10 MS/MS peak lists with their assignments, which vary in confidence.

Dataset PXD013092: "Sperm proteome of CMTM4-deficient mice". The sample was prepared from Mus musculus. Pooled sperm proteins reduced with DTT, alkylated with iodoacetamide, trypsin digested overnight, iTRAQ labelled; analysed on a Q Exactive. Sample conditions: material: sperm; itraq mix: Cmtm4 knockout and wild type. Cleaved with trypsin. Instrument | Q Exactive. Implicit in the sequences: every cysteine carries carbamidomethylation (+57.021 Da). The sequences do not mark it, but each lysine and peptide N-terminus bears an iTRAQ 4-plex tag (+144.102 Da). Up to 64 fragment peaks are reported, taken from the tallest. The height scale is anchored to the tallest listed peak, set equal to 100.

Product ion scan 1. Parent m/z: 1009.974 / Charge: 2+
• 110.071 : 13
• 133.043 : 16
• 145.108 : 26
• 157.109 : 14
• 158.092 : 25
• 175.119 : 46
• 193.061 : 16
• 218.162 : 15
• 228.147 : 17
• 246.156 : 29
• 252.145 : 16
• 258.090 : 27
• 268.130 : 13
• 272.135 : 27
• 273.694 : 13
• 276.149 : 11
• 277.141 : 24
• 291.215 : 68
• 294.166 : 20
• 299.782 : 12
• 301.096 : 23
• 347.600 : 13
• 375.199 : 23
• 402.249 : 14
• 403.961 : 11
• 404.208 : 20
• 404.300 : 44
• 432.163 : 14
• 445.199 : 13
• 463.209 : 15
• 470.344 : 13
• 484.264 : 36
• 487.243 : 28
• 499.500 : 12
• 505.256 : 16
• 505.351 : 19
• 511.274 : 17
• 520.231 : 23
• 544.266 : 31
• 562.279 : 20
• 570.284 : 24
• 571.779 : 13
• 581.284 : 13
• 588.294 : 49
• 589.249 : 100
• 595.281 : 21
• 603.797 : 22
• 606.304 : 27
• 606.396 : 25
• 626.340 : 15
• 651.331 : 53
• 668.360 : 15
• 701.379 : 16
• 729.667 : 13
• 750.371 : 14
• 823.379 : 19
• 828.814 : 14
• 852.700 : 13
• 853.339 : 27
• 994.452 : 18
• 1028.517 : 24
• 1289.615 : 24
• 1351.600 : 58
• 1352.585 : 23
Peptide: unassigned

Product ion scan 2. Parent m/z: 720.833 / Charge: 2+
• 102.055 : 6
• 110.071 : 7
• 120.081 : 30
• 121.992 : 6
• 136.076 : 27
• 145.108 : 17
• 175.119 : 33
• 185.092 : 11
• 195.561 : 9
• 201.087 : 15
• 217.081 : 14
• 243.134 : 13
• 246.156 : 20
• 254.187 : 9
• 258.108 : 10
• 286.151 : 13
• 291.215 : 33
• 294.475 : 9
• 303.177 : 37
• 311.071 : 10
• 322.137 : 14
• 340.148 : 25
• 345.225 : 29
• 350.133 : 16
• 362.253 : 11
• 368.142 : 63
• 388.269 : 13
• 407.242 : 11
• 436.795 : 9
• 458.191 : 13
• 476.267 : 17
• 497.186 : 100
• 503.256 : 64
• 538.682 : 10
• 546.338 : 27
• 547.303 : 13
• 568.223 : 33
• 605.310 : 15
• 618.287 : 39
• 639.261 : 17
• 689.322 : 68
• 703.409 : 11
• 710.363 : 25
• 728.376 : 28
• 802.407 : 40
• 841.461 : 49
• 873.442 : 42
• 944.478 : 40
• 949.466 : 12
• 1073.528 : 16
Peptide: unassigned

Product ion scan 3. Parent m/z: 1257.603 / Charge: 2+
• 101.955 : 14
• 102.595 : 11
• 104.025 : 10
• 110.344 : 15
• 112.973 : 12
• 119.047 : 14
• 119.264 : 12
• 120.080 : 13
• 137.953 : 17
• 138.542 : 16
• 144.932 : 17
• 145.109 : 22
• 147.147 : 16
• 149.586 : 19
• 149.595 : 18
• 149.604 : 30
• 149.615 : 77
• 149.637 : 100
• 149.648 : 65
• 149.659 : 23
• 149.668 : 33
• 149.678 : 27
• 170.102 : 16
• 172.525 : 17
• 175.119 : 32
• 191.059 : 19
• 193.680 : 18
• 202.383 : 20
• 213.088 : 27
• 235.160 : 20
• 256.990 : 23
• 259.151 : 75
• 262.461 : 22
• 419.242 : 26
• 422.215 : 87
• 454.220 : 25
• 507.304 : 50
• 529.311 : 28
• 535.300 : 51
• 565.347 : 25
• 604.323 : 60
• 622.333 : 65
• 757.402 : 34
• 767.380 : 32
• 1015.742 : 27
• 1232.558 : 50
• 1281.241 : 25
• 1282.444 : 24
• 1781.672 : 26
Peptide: NYLSYLTAPDYSAFETDIMR
Reliability: 0.90
Modifications: only the fixed ones | Formula: C111[13C]3H168N25[15N]O36S | Stretches of unproven order: Y5-D10, Y11-D17, I18-M19
Fragment annotation: 422.215 [b2], 259.151 [b1], 622.333 [b4], 604.323 [b4-H2O], 535.300 [b3], 1232.558 [y10], 507.304 [a3], 175.119 [y1], 767.380 [b5-H2O], 419.242 [y3], 145.109 [whole tag], 120.080 [immonium F]

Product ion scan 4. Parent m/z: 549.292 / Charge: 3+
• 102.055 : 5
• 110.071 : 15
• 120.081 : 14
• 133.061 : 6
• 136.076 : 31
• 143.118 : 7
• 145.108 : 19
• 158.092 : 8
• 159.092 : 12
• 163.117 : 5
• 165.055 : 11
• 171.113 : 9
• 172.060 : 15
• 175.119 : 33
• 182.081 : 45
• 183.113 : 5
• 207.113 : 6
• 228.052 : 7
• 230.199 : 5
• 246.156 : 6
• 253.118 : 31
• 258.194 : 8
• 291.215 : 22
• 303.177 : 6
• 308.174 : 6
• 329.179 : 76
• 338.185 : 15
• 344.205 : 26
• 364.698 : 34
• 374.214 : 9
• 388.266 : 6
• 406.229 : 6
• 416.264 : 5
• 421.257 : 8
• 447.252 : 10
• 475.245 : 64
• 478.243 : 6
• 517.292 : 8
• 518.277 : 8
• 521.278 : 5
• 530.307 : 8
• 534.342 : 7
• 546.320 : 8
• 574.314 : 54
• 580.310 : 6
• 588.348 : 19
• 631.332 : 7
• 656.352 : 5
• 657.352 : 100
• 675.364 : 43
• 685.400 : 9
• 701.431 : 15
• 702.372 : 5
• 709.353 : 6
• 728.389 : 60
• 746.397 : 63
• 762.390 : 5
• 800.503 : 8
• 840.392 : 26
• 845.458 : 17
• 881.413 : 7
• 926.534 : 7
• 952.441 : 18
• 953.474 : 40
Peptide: no peptide assigned

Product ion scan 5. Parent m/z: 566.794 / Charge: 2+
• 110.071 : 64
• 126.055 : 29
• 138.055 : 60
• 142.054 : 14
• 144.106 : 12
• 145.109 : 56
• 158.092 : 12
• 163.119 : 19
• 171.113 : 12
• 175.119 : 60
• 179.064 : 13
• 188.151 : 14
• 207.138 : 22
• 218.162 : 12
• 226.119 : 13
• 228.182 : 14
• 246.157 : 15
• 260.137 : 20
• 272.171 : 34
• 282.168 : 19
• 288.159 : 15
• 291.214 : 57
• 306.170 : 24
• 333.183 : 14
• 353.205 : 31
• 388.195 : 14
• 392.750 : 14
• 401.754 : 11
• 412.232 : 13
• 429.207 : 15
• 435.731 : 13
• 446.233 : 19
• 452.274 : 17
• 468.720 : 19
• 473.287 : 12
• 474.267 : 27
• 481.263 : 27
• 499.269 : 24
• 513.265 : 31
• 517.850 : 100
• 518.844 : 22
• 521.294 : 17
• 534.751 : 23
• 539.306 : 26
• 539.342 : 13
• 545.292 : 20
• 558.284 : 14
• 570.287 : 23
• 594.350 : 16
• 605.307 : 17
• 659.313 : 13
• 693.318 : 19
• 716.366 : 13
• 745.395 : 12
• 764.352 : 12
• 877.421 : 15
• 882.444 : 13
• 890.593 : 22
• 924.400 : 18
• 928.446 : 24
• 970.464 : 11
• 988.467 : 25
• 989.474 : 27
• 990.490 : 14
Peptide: none found

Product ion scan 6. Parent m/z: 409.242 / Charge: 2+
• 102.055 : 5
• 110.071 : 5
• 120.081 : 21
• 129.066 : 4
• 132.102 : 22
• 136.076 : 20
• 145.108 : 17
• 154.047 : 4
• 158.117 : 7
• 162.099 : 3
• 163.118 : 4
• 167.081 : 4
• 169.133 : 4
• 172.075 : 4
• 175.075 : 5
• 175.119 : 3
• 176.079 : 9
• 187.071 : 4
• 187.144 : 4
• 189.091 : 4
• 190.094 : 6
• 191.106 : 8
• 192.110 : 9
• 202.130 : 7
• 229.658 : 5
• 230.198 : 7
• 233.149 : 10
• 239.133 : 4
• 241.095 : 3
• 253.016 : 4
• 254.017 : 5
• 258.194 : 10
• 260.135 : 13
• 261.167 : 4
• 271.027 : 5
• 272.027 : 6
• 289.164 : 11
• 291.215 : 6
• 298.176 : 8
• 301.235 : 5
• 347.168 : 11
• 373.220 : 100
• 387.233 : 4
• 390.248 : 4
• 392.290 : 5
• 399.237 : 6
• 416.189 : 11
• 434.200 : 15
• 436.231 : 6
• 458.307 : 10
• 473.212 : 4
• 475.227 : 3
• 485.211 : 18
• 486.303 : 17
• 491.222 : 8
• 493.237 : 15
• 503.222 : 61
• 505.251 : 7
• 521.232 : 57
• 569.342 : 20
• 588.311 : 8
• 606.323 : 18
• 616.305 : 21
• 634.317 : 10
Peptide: unidentified

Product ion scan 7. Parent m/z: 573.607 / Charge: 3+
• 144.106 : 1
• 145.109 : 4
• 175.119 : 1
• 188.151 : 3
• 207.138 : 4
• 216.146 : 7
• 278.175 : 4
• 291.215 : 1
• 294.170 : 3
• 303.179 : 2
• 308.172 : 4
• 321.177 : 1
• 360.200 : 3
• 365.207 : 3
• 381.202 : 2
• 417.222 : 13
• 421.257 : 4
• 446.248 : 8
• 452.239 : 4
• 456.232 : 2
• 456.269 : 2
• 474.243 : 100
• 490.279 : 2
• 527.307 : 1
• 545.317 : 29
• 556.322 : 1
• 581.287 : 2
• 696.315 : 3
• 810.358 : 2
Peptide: unidentified

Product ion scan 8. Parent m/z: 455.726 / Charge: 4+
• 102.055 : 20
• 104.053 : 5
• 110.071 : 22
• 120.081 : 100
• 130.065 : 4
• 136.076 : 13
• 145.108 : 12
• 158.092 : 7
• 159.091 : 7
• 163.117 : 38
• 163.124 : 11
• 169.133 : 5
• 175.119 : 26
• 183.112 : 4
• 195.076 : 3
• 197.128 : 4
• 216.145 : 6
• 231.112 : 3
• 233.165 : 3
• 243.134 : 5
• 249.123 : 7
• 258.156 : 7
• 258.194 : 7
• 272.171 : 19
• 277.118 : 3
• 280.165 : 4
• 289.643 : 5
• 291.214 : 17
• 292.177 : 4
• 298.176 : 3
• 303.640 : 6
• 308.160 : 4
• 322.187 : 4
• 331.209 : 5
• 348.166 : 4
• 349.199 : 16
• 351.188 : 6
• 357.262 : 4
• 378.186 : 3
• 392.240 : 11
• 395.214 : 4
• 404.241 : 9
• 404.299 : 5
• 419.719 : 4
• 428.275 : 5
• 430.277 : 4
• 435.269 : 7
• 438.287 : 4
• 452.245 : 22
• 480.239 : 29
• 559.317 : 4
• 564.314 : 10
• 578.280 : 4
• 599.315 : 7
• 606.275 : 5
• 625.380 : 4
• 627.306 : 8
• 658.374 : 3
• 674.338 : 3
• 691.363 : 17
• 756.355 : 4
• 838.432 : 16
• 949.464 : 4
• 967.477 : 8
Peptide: no peptide assigned

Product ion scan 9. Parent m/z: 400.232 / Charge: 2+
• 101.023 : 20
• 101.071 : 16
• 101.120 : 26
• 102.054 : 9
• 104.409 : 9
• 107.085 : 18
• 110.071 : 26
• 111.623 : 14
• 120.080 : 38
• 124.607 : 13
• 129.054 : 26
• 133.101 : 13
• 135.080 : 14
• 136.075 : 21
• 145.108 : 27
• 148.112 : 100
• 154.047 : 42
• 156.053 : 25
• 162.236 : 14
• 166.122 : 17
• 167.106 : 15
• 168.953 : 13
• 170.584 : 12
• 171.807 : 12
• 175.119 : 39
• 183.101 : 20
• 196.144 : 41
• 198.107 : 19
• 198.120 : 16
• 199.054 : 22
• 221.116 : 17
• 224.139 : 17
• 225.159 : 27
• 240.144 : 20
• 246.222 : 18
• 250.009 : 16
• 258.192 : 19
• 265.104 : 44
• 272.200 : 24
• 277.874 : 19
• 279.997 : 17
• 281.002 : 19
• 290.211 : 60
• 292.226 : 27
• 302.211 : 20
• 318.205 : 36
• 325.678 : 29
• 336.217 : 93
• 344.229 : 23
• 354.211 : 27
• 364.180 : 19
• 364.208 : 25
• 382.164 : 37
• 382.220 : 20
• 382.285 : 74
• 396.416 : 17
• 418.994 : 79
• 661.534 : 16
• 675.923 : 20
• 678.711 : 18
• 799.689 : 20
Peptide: no reliable match

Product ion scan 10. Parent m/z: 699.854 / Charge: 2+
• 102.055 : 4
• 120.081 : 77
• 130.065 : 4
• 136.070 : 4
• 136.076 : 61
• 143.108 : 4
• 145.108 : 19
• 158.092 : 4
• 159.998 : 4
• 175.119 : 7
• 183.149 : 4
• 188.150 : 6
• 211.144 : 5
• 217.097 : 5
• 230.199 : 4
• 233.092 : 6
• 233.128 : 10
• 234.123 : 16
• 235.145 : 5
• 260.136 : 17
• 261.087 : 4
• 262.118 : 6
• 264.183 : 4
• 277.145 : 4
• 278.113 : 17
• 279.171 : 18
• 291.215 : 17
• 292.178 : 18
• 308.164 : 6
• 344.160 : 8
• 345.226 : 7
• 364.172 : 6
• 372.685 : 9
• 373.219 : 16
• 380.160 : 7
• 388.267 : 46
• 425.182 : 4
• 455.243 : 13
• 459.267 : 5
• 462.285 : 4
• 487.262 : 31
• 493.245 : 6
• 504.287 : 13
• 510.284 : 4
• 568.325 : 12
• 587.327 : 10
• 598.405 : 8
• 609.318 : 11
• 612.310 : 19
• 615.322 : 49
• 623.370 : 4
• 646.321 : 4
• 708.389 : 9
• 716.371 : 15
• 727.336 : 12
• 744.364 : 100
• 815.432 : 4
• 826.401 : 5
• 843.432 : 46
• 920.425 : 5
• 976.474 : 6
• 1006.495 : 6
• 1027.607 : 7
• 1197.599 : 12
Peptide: none found